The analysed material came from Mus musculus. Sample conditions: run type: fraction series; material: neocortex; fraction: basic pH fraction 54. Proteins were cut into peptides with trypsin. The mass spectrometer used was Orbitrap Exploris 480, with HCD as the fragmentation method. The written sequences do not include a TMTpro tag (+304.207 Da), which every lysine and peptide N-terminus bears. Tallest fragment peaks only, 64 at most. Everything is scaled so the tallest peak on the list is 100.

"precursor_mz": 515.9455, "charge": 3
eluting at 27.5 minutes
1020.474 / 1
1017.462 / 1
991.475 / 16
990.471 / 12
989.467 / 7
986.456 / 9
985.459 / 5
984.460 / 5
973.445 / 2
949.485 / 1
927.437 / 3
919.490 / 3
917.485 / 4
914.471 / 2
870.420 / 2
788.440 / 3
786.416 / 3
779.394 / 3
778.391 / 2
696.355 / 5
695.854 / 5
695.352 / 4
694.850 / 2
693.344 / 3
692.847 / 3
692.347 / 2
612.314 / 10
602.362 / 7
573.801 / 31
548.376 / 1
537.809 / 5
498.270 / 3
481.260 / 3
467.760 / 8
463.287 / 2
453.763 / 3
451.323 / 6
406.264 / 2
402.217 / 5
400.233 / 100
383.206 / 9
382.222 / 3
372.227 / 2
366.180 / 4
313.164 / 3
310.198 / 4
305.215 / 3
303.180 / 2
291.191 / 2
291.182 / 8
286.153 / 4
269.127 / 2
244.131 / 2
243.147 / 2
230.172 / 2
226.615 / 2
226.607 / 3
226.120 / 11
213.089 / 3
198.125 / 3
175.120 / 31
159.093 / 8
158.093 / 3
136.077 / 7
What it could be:
* TGRWEPDPQR (0.99)
Protein: Amyloid beta precursor like protein 1 (Aplp1, Q03157) | Protein positions: 71-80 | Organism: Mus musculus | Observed mass: 1544.815 Da
Matched peaks: y1-NH3 (158.093), immonium W (159.093), y1 (175.120), PQ-CO internal (198.125), PD internal (213.089), PQ internal (226.120), y2-NH3 (286.153), y2 (303.180), tag ion (305.215), b3++ (310.198), y3-H2O (382.222), y3-NH3 (383.206), y3 (400.233), b1 (406.264), b2 (463.287), b5++ (467.760), b7++ (573.801), b3-NH3 (602.362), y5 (612.314), b4-NH3 (788.440), b5-NH3 (917.485), y7 (927.437)